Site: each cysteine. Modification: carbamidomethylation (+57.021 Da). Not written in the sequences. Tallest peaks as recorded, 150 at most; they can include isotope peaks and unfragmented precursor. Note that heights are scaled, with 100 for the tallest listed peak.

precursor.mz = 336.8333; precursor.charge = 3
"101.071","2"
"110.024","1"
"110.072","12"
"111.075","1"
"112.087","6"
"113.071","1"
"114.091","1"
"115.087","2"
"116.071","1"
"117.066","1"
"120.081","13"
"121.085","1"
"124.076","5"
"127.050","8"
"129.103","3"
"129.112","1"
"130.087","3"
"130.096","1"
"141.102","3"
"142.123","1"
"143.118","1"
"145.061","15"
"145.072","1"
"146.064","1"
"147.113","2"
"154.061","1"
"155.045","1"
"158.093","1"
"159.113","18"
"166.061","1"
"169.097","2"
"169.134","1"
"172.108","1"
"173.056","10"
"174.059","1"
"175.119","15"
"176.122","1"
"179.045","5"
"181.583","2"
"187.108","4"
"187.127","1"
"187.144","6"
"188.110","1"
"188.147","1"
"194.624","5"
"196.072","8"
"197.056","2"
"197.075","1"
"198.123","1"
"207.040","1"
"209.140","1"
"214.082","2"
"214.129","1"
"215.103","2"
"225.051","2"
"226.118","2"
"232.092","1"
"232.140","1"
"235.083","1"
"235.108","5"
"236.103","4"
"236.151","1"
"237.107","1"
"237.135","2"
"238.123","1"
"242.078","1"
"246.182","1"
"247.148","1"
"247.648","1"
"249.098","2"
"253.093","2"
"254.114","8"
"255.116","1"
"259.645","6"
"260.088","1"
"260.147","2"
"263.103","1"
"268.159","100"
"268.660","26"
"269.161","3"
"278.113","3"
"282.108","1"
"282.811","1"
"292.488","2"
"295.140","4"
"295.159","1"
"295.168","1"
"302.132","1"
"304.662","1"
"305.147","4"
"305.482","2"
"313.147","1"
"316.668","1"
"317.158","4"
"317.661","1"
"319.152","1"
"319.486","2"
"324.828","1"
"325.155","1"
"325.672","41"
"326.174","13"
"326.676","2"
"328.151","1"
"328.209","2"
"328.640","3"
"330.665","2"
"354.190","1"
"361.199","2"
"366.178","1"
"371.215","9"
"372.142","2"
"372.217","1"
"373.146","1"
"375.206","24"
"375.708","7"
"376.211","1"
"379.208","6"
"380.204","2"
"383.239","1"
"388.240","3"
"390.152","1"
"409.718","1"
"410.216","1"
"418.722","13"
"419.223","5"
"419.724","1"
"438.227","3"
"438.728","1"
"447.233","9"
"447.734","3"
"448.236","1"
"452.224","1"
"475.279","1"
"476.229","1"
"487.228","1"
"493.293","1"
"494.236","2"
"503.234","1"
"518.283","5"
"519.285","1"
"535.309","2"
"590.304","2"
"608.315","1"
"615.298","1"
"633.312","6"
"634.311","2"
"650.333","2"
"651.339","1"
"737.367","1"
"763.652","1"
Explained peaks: 175.119 [y1+] | 388.240 [y3+] | 194.624 [y3++] | 535.309 [y4+] | 268.159 [y4++] | 650.333 [y5+] | 325.672 [y5++] | 375.206 [y6++] | 418.722 [y7++] | 447.233 [y8++] | 173.056 [b2+] | 260.088 [b3+] | 158.093 [y1-NH3+] | 371.215 [y3-NH3+] | 518.283 [y4-NH3+] | 259.645 [y4-NH3++] | 633.312 [y5-NH3+] | 316.668 [y5-H2O++] | 317.158 [y5-NH3++] | 409.718 [y7-H2O++] | 438.227 [y8-H2O++] | 155.045 [b2-H2O+] | 242.078 [b3-H2O+] | 145.061 [a2+] | 232.092 [a3+] | 159.113 [internal-SV-CO] | 169.097 [internal-SV-H2O] | 187.108 [internal-SV] | 214.129 [internal-GR] | 215.103 [internal-VD] | 235.108 [internal-DF-CO] | 263.103 [internal-DF] | 302.132 [internal-SVD] | 361.199 [internal-FGR] | 112.087 [R-NH3 immonium] | 120.081 [F immonium] | 121.085 [F immonium iso1] | 146.064 [a2+ iso1] | 174.059 [b2+ iso1] | 176.122 [y1+ iso1] | 188.110 [internal-SV iso1] | 260.147 [y4-NH3++ iso1] | 268.660 [y4++ iso1] | 269.161 [y4++ iso2] | 317.661 [y5-NH3++ iso1] | 326.174 [y5++ iso1] | 326.676 [y5++ iso2] | 372.217 [y3-NH3+ iso1] | 375.708 [y6++ iso1] | 376.211 [y6++ iso2] | 419.223 [y7++ iso1] | 419.724 [y7++ iso2] | 438.728 [y8-H2O++ iso1] | 447.734 [y8++ iso1] | 448.236 [y8++ iso2] | 519.285 [y4-NH3+ iso1] | 634.311 [y5-NH3+ iso1] | 651.339 [y5+ iso1]
What it could be:
#1 DGSVDFGRR [secure]
PTMs: none
Chemical formula: C41H65N15O15
Calculated monoisotopic mass: 1007.4785 Da
Precursor mass error: -0.4 ppm
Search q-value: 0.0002

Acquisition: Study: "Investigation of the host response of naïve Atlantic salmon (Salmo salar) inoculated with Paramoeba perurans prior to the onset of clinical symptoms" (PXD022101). Sample origin: Salmo salar. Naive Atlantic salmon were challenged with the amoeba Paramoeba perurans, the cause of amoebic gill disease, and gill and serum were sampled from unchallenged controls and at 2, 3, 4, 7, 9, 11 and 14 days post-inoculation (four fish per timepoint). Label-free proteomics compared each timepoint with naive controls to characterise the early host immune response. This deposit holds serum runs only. Experimental condition: material: blood serum. The protease here was trypsin. Data were collected with HCD fragmentation on Q Exactive.